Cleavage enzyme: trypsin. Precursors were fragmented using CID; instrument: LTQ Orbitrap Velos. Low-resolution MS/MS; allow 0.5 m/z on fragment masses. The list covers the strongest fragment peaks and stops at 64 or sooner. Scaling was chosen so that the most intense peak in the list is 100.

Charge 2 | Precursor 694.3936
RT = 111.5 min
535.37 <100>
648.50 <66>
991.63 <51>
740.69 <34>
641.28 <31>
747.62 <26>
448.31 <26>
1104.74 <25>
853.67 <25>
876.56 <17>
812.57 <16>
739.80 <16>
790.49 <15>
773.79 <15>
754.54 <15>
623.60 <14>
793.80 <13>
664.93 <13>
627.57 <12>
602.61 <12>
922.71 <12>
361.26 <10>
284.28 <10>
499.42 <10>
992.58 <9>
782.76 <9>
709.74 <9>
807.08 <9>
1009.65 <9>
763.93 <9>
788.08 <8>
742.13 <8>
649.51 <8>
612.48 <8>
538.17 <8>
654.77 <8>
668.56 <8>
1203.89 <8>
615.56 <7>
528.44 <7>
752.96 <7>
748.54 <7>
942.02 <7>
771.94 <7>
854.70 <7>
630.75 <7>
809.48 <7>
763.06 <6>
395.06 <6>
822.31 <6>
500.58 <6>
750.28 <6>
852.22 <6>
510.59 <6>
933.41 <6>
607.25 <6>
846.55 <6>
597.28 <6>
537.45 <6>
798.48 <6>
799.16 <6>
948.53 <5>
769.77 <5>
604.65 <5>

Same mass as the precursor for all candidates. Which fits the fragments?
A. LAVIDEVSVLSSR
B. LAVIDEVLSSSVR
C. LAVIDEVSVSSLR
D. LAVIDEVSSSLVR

Option B. The b and y ion matches total 10 for A, 14 for B, 10 for C and 10 for D.

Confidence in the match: confident
Peak labels:
m/z 284.28: b3
m/z 361.26: y3
m/z 448.31: y4
m/z 535.37: y5
m/z 602.61: y11(2+)
m/z 641.28: b6
m/z 648.50: y6
m/z 649.51: y6 13C
m/z 740.69: b7
m/z 747.62: y7
m/z 748.54: y7 13C
m/z 853.67: b8
m/z 854.70: b8 13C
m/z 876.56: y8
m/z 922.71: b9-18
m/z 991.63: y9
m/z 992.58: y9 13C
m/z 1009.65: b10-18
m/z 1104.74: y10
m/z 1203.89: y11